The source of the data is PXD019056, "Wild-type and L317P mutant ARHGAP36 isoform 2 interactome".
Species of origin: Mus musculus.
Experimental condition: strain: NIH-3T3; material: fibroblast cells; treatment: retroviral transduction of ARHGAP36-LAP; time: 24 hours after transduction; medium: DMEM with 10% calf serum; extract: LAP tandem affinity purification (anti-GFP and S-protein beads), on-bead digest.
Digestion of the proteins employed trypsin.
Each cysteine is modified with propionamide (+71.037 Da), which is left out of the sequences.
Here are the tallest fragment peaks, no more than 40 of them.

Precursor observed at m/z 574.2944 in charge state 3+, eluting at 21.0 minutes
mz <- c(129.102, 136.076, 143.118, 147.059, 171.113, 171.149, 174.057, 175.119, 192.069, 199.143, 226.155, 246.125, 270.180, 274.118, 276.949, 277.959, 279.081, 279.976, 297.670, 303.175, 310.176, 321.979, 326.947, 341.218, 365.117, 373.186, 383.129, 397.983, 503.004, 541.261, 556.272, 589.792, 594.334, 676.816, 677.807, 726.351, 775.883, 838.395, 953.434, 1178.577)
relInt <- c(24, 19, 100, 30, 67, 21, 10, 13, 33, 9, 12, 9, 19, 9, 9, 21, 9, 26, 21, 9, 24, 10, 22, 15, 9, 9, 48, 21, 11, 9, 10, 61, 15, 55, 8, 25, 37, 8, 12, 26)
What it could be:
  AVVVCPKDEDYKQR - 99%
Formula: C74H121N21O24S | Theoretical neutral mass: 1719.8614 Da | Error: -0.0 ppm | Intensity explained: 60% | Bonds covered: 10 of 13 | Protein: Heterogeneous nuclear ribonucleoprotein U (Hnrnpu, Q8VEK3) | Position in protein: 579-592 | Protein's organism: Mus musculus | Neutral mass: 1719.861 Da | Order not fixed by the main ion series: A1-V2, E9-D10, Y11-K12
Annotated peaks: 175.119 -> y1; 303.175 -> y2; 594.334 -> y4; 297.670 -> y4++; 838.395 -> y6; 953.434 -> y7; 541.261 -> y8++; 1178.577 -> y9; 589.792 -> y9++; 676.816 -> y10++; 726.351 -> y11++; 775.883 -> y12++; 171.113 -> b2; 270.180 -> b3; 143.118 -> a2; 171.149 -> internal-VV-CO; 199.143 -> internal-VV; 226.155 -> internal-PK; 136.076 -> Imm-Y